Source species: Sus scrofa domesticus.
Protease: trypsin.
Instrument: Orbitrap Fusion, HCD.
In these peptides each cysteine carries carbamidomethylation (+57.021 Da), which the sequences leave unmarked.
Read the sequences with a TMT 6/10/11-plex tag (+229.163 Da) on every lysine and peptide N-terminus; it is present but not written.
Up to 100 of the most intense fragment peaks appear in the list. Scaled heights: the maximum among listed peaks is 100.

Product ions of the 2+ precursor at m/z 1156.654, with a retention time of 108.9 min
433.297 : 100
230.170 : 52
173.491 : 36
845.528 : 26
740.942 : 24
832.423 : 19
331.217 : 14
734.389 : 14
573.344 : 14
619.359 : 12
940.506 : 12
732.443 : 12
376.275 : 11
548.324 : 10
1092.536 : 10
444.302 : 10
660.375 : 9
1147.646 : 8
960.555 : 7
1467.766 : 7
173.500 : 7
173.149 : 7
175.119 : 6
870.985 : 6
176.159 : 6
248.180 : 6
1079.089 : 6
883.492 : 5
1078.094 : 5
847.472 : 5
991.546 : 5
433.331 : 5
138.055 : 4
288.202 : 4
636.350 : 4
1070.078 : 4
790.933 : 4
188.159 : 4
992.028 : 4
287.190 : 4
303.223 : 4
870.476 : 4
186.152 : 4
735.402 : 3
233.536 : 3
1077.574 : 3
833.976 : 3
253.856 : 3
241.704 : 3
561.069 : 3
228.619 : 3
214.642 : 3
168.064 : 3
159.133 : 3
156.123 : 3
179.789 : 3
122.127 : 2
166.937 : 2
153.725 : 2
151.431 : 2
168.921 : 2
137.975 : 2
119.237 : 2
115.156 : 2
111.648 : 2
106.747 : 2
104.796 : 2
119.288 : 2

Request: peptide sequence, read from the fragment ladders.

The 2+ precursor at m/z 1156.654 corresponds to a neutral mass of 2311.293 Da.

y series (read from the C-terminus; start 19.018, water plus a proton):
y1 376.275: +357.257 = K(+229.16)
y2 433.297: +57.022 = G
y3 548.324: +115.027 = D
y4 619.359: +71.035 = A
y5 732.443: +113.084 = L/I
y6 845.528: +113.085 = L/I
y7 960.555: +115.027 = D
MH+ minus the last y ion: 1351.75 = unidentified residues

b ladder, starting at 1.007 for a proton, read from the N-terminus:
b1 331.217: +330.210 = T with the terminal +229.16
b2 444.302: +113.085 = L/I
b3 573.344: +129.042 = E
b4 660.375: +87.031 = S
b6 832.423: +172.048 = a gap that may be D + G (this step gives no order)
b? 1467.766: +635.343 = unidentified residues

Across the two ladders, b 832.423 to the complement of y 960.555: 520.33 = a gap that may be K(+229.16) + Y (this step gives no order)

Reading, N- to C-terminus: TLES[gap 172.048][gap 520.33]DLLADGK (unresolved stretches are given as masses). Mass does not tell L from I, so L stands for either.

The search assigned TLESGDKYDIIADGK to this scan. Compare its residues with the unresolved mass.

- GD: calculated 172.048, observed 172.048
- K(tmt)Y: calculated 520.321, observed 520.33
The whole peptide comes to 2311.288 Da, against 2311.293 measured.

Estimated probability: 99%
Fragment ions: 376.28 -> y1 | 433.30 -> y2 | 548.32 -> y3 | 619.36 -> y4 | 732.44 -> y5 | 845.53 -> y6 | 960.56 -> y7 | 740.94 -> y9 2+ | 870.48 -> y12 2+ | 991.55 -> y14 2+ | 331.22 -> b1 | 444.30 -> b2 | 573.34 -> b3 | 660.38 -> b4 | 832.42 -> b6 | 1467.77 -> b9 | 734.39 -> b9 2+ | 790.93 -> b10 2+ | 847.47 -> b11 2+ | 940.51 -> b13 2+ | 303.22 -> a1 | 1147.65 -> parent-H2O 2+ | 636.35 -> DKY internal | 230.17 -> cleaved tag | 870.99 -> y12 2+ M+1